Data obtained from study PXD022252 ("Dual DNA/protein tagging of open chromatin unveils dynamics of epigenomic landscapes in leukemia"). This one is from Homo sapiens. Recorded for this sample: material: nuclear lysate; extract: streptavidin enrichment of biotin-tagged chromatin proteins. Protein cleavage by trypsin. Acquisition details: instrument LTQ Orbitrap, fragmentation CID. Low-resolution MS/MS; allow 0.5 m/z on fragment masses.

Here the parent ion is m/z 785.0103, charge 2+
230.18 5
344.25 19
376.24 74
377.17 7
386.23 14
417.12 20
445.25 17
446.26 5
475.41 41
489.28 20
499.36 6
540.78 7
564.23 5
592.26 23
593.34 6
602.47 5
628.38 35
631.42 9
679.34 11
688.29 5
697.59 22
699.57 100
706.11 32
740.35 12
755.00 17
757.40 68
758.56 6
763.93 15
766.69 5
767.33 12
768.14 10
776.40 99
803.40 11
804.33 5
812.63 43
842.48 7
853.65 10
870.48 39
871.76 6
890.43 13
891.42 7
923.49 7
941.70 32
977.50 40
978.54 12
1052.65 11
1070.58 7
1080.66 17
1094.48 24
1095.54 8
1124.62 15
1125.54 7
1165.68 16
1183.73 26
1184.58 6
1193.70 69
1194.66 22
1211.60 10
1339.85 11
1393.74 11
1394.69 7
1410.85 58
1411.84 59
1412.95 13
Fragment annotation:
699.57: y4
776.40: parent-H2O++
376.24: y1
1193.70: b8
757.40: b4
812.63: y5
870.48: b5
628.38: b3
941.70: y6
1183.73: y8
592.26: y8++
1194.66: b8 M+1
489.28: y2
1080.66: b7
1165.68: y8-H2O
386.23: b1
740.35: b4-NH3
1052.65: y7-H2O or a7
377.17: y1 M+1
923.49: y6-H2O
1070.58: y7
540.78: b7++
842.48: a5
1184.58: y8 M+1
499.36: b2
758.56: b4 M+1
602.47: y3
Assignment: (+229.16)-RLEEIPLIK(+229.16)
ID confidence: 99%
PTMs: a TMT 6/10/11-plex tag on the N-terminus and a TMT 6/10/11-plex tag on K9
Monoisotopic mass: 1568.0067 Da
Error: -0.4 ppm
Organism: Homo sapiens